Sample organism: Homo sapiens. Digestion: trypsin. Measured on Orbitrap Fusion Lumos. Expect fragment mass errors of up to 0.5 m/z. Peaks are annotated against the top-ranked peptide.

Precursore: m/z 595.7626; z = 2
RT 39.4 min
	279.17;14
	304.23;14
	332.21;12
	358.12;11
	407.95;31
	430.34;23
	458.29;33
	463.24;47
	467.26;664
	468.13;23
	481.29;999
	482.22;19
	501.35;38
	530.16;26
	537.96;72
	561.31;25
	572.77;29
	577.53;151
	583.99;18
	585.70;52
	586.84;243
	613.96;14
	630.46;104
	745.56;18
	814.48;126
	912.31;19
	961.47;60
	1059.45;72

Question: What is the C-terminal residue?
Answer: Leucine or isoleucine (L/I).

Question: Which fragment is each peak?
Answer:
279.17  y2
561.31  y4
430.34  b2
501.35  b3
630.46  b4
1059.45  b7
463.24  y4-H3PO4
814.48  b6-H3PO4
961.47  b7-H3PO4
481.29  b7-H3PO4²⁺
586.84  parent-H2O²⁺

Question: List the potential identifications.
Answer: [TMT6plex]-AEAEDS[Phospho]FL, firm

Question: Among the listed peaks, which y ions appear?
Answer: y2 and y4.

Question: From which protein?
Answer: Platelet-derived growth factor receptor beta (PDGFRB, P09619), residues 1099 to 1106.

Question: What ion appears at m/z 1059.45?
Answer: m/z 1059.45, ion b7, the first 7 residues (AEAEDSF), charge 1+.

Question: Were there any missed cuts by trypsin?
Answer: No missed sites.